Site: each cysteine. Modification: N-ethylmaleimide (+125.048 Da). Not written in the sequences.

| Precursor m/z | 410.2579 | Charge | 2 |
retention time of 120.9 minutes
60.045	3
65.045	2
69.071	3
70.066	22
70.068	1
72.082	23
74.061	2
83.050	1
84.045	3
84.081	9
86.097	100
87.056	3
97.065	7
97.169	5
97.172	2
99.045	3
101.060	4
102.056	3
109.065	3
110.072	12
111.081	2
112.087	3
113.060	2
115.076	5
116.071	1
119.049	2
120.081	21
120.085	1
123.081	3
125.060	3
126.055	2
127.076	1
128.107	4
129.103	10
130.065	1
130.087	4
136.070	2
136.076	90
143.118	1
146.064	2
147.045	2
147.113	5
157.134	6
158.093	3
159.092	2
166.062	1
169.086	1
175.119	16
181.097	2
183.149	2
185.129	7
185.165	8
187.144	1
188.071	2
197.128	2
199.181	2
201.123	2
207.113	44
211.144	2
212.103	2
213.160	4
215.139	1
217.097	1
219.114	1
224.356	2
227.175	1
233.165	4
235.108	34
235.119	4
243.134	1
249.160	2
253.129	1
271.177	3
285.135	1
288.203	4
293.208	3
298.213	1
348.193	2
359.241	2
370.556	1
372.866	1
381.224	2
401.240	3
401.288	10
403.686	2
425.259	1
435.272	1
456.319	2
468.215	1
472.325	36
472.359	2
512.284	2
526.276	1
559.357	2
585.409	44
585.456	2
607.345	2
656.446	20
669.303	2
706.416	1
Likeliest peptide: YAIALIR, firm
Modifications: none
Elemental formula: C39H66N10O9
Theoretical neutral mass: 818.5014 Da
Intensity explained: 62%
Backbone bonds with an ion: 6 of 6
Organism: Drosophila melanogaster
Measured neutral mass: 818.501 Da
Order taken from the database: none
Marked peaks:
ion	m/z
y1	175.119
y2	288.203
y3	401.288
y4	472.325
y5	585.409
y5++	293.208
y6	656.446
b2	235.108
b3	348.193
y1-NH3	158.093
y2-NH3	271.177
b2-H2O	217.097
a2	207.113
int AI-CO	157.134
int AI	185.129
int LI-CO	199.181
int LI	227.175
int IAL	298.213
imm(L/I)	86.097
imm(R-NH3)	112.087
imm(Y)	136.076

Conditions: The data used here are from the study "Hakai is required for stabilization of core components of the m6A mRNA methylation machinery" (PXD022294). Sample species: Drosophila melanogaster. The sample: strain: S2R+; material: cells; genotype: control knockdown (lacZ dsRNA). The sample was digested using trypsin. Mass spectrometer Q Exactive Plus, fragmentation HCD.